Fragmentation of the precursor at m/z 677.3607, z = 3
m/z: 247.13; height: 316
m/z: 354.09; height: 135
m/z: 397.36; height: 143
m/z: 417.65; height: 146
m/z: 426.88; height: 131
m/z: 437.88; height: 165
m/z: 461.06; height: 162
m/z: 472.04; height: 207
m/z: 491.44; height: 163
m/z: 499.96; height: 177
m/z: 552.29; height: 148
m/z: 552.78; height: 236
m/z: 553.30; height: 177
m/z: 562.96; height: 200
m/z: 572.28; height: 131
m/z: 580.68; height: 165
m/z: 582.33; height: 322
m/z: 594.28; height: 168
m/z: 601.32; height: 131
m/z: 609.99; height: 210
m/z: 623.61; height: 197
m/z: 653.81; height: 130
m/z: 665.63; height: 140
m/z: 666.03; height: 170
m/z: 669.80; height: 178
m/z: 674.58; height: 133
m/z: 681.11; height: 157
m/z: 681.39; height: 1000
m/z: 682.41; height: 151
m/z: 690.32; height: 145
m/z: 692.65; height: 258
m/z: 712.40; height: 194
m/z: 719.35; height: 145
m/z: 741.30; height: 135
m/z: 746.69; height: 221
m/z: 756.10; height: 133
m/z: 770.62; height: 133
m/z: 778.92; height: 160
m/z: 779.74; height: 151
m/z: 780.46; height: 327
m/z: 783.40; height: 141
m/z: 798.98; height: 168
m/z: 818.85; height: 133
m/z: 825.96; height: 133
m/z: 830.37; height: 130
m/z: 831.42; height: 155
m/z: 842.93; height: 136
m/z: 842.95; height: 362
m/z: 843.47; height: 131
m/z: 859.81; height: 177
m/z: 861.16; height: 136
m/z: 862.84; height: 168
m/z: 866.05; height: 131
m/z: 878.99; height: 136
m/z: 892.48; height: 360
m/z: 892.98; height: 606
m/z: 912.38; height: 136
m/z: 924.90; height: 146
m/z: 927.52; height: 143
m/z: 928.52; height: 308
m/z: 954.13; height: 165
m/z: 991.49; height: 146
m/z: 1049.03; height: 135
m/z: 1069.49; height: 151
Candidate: EEKELLDFVPKLDQVVE (confidence 90%)
Formula: C92H148N20O31
Precursor error: -0.8 ppm
Matched intensity: 18%
Bond coverage: 4 of 16
From protein: Ankyrin-1 (Ank1, Q02357)
Residues: 835-851
Precursor neutral mass: 2029.060 Da
Annotated peaks: 247.13 [y_2], 552.29 [b_9++], 712.40 [b_12-H2O++], 778.92 [b_13++], 842.95 [b_14++], 892.48 [b_15++], 892.98 [b_15++ M+1], 927.52 [y_8]

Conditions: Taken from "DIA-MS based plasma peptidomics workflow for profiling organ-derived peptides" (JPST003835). Source organism: Mus musculus. Sample conditions: material: plasma; extract: endogenous peptide extract. The peptides under study were measured in the absence of a protease digestion step. MS used: timsTOF HT.